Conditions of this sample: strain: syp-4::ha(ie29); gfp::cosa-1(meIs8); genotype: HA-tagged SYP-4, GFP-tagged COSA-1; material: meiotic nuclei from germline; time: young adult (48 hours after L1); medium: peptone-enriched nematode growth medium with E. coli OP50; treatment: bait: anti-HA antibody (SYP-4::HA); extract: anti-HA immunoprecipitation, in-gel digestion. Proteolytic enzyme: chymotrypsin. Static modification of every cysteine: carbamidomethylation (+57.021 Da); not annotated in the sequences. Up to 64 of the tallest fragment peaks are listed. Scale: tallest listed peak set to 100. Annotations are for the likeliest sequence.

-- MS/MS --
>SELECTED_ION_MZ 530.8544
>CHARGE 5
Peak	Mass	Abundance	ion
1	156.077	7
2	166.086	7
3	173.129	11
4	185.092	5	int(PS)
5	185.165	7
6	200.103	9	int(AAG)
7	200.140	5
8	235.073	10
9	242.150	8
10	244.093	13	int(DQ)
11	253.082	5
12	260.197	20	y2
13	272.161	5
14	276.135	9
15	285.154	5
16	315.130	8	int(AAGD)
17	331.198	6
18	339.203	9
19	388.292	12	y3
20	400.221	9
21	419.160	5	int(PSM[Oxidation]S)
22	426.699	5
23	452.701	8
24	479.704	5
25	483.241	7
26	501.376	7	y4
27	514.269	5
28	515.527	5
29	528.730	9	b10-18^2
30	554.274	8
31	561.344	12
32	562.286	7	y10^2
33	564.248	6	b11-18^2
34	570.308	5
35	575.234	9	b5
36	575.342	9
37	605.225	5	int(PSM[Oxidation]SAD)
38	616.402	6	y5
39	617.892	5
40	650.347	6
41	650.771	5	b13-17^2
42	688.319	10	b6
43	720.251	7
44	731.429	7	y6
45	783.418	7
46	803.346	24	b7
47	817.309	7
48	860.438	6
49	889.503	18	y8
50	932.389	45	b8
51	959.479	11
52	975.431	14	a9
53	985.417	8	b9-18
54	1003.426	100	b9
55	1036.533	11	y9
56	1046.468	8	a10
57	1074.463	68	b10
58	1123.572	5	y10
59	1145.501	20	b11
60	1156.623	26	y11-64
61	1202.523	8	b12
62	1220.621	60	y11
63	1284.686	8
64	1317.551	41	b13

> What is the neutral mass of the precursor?
The value is 2649.236 Da, the product of (m/z − 1.00728) and 5.

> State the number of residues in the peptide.
25 residues long.

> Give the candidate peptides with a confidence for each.
- GDQHHLDEAAAGDIPSM[Oxidation]SADDLKKL: 99%

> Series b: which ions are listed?
b5, b6, b7, b8, b9, b10, b11, b12 and b13.

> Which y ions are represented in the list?
y2, y3, y4, y5, y6, y8, y9, y10 and y11.